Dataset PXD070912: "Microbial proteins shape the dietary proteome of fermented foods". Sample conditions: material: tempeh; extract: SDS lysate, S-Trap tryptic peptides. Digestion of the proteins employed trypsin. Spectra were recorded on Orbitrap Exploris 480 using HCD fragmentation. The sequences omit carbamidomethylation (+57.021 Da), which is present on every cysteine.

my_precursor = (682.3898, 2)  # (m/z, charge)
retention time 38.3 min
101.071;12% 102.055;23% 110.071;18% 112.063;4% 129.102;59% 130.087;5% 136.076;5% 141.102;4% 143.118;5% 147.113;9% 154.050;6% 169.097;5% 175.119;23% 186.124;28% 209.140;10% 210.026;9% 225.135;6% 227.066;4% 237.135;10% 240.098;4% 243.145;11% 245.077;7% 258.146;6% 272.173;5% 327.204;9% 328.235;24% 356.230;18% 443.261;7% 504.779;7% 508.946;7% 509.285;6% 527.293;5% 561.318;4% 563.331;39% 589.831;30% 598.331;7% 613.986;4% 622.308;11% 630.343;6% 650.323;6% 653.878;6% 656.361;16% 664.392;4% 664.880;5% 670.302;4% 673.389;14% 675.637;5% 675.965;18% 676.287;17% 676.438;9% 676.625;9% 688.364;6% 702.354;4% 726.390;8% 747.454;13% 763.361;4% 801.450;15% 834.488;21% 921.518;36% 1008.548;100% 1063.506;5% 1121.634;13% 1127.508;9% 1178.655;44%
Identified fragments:
m/z 175.119: y1
m/z 563.331: y4
m/z 747.454: y6
m/z 834.488: y7
m/z 921.518: y8
m/z 1008.548: y9
m/z 504.779: y9^2+
m/z 1121.634: y10
m/z 561.318: y10^2+
m/z 1178.655: y11
m/z 589.831: y11^2+
m/z 653.878: y12^2+
m/z 186.124: b2
m/z 243.145: b3
m/z 356.230: b4
m/z 443.261: b5
m/z 688.364: b8
m/z 801.450: b9
m/z 169.097: b2-17
m/z 225.135: b3-18
m/z 328.235: a4
m/z 673.389: precursor-18^2+
m/z 258.146: internal GIS
m/z 136.076: immonium Y
Best hit: GKGISSSALPYKR
Est. probability: 0.99
Theoretical neutral mass: 1362.7619 Da | Precursor mass error: +2.3 ppm | Share of listed intensity explained: 56% | Bond coverage: 10 of 12 | Precursor neutral mass: 1362.765 Da | Stretches of unproven order: P10-K12